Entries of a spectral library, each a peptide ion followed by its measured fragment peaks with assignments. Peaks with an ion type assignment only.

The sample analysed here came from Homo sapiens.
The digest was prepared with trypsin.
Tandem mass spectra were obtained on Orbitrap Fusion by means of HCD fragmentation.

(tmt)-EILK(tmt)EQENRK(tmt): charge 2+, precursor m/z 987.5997
230.170 20 cleaved tag
331.217 3 a1
359.212 10 b1
376.276 13 y1
444.301 3 a2
472.297 7 b2
532.378 2 y2
585.382 5 b3
629.393 4 y3-NH3
646.421 16 y3
695.413 4 y7(2+)
751.957 5 y8(2+)
775.461 3 y4
799.966 7 b9(2+)
800.465 9 b9(2+) iso1
808.498 17 y9(2+)
903.520 13 y5
914.640 2 a4
942.641 6 b4
978.591 24 precursor-H2O(2+)
979.089 100 precursor-NH3(2+)
1032.565 8 y6
1071.677 8 b5
1199.737 3 b6
1328.784 10 b7
1389.818 8 y7
1442.821 3 b8
1502.911 10 y8
1598.925 6 b9
1615.987 7 y9
Reliability: 99%

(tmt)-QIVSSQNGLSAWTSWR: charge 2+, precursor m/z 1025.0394
159.092 14 Imm-W
175.119 24 y1
230.170 69 cleaved tag
246.124 4 int. SW-CO
274.118 5 int. SW
330.234 33 a1
344.171 11 y2-NH3
358.229 100 b1
361.197 6 y2
431.202 8 y3-NH3
443.318 19 a2
448.230 10 y3
471.313 80 b2
532.251 6 y4-NH3
542.388 10 a3
549.277 13 y4
570.381 60 b3
657.414 22 b4
718.330 6 y5-NH3
726.435 5 b5-H2O
735.358 15 y5
744.445 12 b5
806.398 12 y6
844.510 4 a6
854.497 7 b6-H2O
872.506 15 b6
893.429 17 y7
986.550 13 b7
1006.513 6 y8
1016.036 33 precursor-H2O(2+)
1016.530 81 precursor-NH3(2+)
1043.567 20 b8
1063.529 23 y9
1128.659 5 a9
1139.623 4 b9-NH3
1156.654 19 b9
1160.550 6 y10-NH3
1177.574 22 y10
1226.666 3 b10-NH3
1243.688 13 b10
1296.713 9 b11-H2O
1305.637 16 y11
1314.724 16 b11
1392.666 30 y12
1461.684 7 y13-H2O
1462.685 8 y13-H2O iso1
1472.806 4 a12
1479.697 94 y13
1500.806 10 b12
1560.755 4 y14-H2O
1561.750 5 y14-NH3
1578.766 64 y14
1601.844 4 b13
1670.869 4 b14-H2O
1691.850 50 y15
1874.946 8 b15
Reliability: 99%

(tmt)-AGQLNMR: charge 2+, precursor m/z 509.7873
104.053 11 Imm-M
112.087 8 Imm-R-NH3
157.108 4 y1-H2O
158.092 14 y1-NH3
175.119 48 y1
230.170 100 cleaved tag
273.212 13 a1
289.132 12 y2-NH3
301.207 13 b1
306.159 7 y2
358.228 5 b2
403.176 8 y3-NH3
486.288 38 b3
500.786 8 precursor-H2O(2+)
533.289 6 y4
571.376 9 a4
599.372 26 b4
685.418 7 a5
713.414 50 b5
718.367 17 y6
816.464 7 a6
844.454 11 b6
Reliability: 98%